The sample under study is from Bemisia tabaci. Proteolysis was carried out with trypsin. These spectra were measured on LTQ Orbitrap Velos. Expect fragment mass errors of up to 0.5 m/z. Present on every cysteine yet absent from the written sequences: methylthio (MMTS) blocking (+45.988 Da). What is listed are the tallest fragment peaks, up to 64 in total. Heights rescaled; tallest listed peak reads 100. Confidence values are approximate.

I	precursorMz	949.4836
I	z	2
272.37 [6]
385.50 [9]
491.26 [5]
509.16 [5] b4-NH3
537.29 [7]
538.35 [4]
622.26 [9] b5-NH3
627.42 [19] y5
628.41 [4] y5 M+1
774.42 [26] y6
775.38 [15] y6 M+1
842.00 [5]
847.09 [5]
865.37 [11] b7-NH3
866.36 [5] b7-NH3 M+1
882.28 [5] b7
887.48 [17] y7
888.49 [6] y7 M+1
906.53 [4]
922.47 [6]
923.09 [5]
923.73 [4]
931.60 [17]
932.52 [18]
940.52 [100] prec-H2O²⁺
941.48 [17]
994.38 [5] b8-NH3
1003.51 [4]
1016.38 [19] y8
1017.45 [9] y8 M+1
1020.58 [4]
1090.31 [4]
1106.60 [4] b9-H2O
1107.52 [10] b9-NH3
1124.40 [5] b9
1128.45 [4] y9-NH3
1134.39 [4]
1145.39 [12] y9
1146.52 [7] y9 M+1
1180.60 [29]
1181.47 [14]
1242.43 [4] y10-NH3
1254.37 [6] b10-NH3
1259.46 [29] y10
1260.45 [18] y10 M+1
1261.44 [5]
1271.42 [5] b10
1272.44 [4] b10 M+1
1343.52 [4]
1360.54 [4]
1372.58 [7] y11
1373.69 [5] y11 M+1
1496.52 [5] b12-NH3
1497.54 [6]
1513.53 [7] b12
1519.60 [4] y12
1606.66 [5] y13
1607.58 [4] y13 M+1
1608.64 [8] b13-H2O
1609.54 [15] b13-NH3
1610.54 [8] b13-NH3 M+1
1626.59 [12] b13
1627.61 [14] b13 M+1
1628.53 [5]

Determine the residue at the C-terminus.
It is arginine (R).

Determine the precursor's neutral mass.
Result 1896.953 Da; calc: (m/z − 1.00728) × 2.

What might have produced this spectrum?
1) QYSFINEEIFNQIPR - 90%

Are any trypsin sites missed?
Zero missed sites.

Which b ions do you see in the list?
b7, b9, b10, b12 and b13.